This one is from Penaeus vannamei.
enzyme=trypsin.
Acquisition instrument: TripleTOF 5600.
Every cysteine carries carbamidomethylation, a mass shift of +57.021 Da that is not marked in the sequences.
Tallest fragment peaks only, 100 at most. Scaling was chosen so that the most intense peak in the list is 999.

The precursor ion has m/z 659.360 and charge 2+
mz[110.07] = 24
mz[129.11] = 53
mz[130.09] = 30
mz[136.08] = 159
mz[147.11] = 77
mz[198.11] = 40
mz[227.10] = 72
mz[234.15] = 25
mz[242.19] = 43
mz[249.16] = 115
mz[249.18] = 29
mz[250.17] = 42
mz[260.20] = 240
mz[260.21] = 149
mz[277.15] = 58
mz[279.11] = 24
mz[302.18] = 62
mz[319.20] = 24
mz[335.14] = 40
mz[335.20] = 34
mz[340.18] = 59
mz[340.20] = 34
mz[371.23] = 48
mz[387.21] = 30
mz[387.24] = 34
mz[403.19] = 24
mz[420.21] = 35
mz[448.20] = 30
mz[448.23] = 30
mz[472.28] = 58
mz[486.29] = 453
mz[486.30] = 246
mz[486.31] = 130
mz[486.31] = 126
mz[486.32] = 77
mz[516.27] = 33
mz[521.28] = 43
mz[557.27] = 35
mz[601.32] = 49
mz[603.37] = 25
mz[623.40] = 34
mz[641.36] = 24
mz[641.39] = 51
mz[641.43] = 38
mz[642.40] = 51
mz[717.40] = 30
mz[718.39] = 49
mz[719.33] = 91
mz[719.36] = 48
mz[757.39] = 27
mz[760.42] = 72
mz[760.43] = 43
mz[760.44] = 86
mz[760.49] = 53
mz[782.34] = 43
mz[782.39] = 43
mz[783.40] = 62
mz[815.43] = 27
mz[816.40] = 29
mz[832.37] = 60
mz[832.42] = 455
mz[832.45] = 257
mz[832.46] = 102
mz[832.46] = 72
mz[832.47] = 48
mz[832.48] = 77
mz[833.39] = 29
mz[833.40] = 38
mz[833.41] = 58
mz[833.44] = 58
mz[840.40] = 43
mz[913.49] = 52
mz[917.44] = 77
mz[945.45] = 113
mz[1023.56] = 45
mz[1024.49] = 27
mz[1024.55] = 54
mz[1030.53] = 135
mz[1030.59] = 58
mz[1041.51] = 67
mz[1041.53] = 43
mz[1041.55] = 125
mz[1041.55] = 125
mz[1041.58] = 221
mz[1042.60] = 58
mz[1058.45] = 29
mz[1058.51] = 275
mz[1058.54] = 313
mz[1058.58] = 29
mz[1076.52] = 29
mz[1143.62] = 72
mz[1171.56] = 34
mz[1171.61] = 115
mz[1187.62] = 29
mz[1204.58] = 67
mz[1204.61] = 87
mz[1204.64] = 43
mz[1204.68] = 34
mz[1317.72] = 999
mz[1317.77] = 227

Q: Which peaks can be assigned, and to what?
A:
- y1-NH3, 130.09
- y1, 147.11
- a2, 249.16
- y2, 260.20
- b2, 277.15
- y3-H2O, 371.23
- b4, 448.23
- y4, 486.29
- y9²⁺, 521.28
- y5, 601.32
- b6, 717.40
- b7, 832.42
- y9-H2O, 1023.56
- y9-NH3, 1024.55
- a9, 1030.53
- b9-NH3, 1041.51
- y9, 1041.58
- b9, 1058.51
- a10, 1143.62
- b10, 1171.61
- y10-NH3, 1187.62
- y10, 1204.64
- prec, 1317.72

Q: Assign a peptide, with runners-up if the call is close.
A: IYGNIRDPELK, confident, 98%

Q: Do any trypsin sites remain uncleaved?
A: 1 in total, after R6.

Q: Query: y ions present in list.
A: y1, y2, y4, y5, y9 and y10.

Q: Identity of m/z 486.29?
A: The signal at m/z 486.29 corresponds to y4, namely the last 4 residues (PELK), charge 1+.

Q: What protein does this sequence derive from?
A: Hemocyanin (C7M84_018725, A0A3R7P7W3), residues 35 to 45 (not unique: other genes encoding it, 2).